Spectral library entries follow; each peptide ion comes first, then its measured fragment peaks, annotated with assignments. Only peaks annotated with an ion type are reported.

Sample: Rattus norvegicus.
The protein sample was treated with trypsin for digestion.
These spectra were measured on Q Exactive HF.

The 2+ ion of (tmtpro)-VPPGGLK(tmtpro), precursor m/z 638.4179
(305.215;16) intact tag | (376.288;22) a1 |
(404.283;46) b1 | (422.240;2) internal-PPGGL |
(451.320;11) y1 | (564.404;2) y2 |
(621.425;3) y3 | (678.448;12) y4 |
(775.501;28) y5 | (872.552;100) y6 |
(1275.828;13) precursor
Estimated confidence: 0.99

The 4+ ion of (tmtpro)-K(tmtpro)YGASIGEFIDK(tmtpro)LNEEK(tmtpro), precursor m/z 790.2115
(120.081;24) imm F | (305.214;40) intact tag |
(451.320;52) y1 | (580.362;40) y2 |
(709.405;41) y3 | (737.517;45) b1 |
(823.448;86) y4 | (900.580;26) b2 |
(1000.644;21) a4 | (1028.638;46) b4 |
(1115.670;71) b5 | (1200.760;31) a6 |
(1228.755;59) b6 | (1285.775;25) b7 |
(1368.834;99) y6 | (1414.819;100) b8 |
(1483.859;34) y7 | (1561.888;90) b9 |
(1596.944;23) y8 | (1674.973;33) b10 |
(1744.018;38) y9 | (1772.957;24) b11-NH3 |
(1790.001;88) b11 | (2421.320;31) y16
Estimated confidence: 0.99

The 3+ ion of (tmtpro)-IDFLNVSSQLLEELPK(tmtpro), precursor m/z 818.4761
(120.081;1) imm F | (175.071;2) internal-SS |
(186.124;1) internal-NV-CO | (199.180;2) internal-LL-CO |
(214.119;2) internal-NV | (215.139;2) internal-LE-CO |
(216.098;4) internal-SQ | (227.175;2) internal-LL |
(228.134;2) internal-LN | (241.082;1) internal-EE-H2O |
(243.134;4) internal-LE | (259.092;3) internal-EE |
(285.119;2) internal-SSQ-H2O | (303.130;4) internal-SSQ |
(305.214;3) intact tag | (329.182;2) internal-SQL |
(356.218;1) internal-LLE | (372.177;4) internal-LEE |
(416.214;2) internal-SSQL | (418.298;4) b1 |
(451.320;9) y1 | (485.260;1) internal-LLEE |
(533.326;7) b2 | (548.373;100) y2 |
(661.457;10) y3 | (680.394;21) b3 |
(765.483;1) a4 | (772.489;2) y4-H2O |
(790.500;6) y4 | (793.478;34) b4 |
(879.525;2) a5 | (901.531;2) y5-H2O |
(907.520;66) b5 | (919.542;8) y5 |
(978.594;4) a6 | (1006.589;56) b6 |
(1032.626;5) y6 | (1076.596;4) b7-NH3 |
(1093.622;29) b7 | (1162.643;12) b8-H2O |
(1180.654;6) b8 | (1280.717;1) a9 |
(1290.701;5) b9-H2O | (1291.688;2) b9-NH3 |
(1308.712;10) b9 | (1421.796;24) b10
Estimated confidence: 0.99

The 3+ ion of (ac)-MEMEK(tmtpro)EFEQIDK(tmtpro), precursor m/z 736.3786
(120.081;42) imm F | (146.063;18) a1 |
(174.058;31) b1 | (233.095;6) internal-EM-CO |
(240.098;7) internal-EQ-H2O | (243.080;7) internal-EM-H2O |
(249.123;9) internal-EF-CO | (258.107;8) internal-EQ |
(261.090;13) internal-EM | (277.118;11) internal-EF |
(303.101;46) b2 | (305.215;25) intact tag |
(372.122;6) internal-EME-H2O | (390.133;4) internal-EME |
(405.177;5) internal-FEQ | (434.141;13) b3 |
(451.320;49) y1 | (534.357;3) internal-EK(tmtpro)-CO |
(544.342;5) internal-EK(tmtpro)-H2O | (562.352;48) internal-EK(tmtpro) |
(563.184;7) b4 | (566.347;100) y2 |
(673.384;6) internal-EK(tmtpro)E-H2O | (679.431;45) y3 |
(691.395;24) internal-EK(tmtpro)E | (693.393;22) internal-MEK(tmtpro) |
(709.421;4) internal-K(tmtpro)EF | (789.480;9) y4-H2O |
(790.463;14) y4-NH3 | (807.490;21) y4 |
(822.434;26) internal-EMEK(tmtpro) | (838.463;12) internal-EK(tmtpro)EF |
(918.519;7) y5-H2O | (936.532;20) y5 |
(995.486;33) b5 | (1083.602;7) y6 |
(1096.534;5) a6 | (1124.529;47) b6 |
(1243.602;5) a7 | (1271.599;8) b7 |
(1400.641;9) b8 | (1528.698;4) b9
Estimated confidence: 0.99

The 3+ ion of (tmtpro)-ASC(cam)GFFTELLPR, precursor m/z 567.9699
(120.081;100) imm F | (175.119;7) y1 |
(203.103;3) internal-TE-CO | (221.129;2) internal-FT-CO |
(231.098;4) internal-TE | (231.113;3) internal-FT-H2O |
(249.123;2) internal-FT | (255.145;12) y2-NH3 |
(272.172;13) y2 | (305.215;4) intact tag |
(344.181;3) internal-TEL | (348.257;3) a1 |
(376.252;10) b1 | (385.256;8) y3 |
(445.273;2) b2-H2O | (463.283;7) b2 |
(498.340;21) y4 | (595.319;3) a3 |
(605.303;2) b3-H2O | (609.371;2) y5-H2O |
(623.314;9) b3 | (627.383;20) y5 |
(652.341;3) a4 | (680.336;51) b4 |
(728.431;37) y6 | (799.409;16) a5 |
(827.404;29) b5 | (857.488;6) y7-H2O |
(875.498;26) y7 | (974.472;3) b6 |
(1022.568;2) y8 | (1079.590;2) y9
Estimated confidence: 0.99